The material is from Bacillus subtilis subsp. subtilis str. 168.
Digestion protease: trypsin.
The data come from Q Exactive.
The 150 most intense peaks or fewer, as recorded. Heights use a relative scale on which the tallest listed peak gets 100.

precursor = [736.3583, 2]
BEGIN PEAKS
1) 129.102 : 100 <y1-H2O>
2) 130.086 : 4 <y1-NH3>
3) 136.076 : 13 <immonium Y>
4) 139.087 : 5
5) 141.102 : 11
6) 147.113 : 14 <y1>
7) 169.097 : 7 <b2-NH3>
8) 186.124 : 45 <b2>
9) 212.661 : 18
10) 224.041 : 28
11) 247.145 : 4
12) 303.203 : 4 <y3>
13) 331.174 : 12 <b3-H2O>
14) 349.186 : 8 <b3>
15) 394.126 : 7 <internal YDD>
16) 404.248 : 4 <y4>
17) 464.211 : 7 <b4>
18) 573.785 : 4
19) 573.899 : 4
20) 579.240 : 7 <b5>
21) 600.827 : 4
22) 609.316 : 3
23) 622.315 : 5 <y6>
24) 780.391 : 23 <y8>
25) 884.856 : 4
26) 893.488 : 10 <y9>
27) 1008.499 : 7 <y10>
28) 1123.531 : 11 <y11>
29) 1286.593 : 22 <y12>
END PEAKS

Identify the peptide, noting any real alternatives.
#1 GKYDDIGTSMTGVK (0.99)

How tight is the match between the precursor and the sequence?
The theoretical value, m/z 736.3585, yields a relative error of -0.3 ppm.

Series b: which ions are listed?
b2, b3, b4 and b5.

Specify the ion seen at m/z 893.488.
m/z 893.488 is labelled y9, which refers to the last 9 residues (IGTSMTGVK), charge 1+.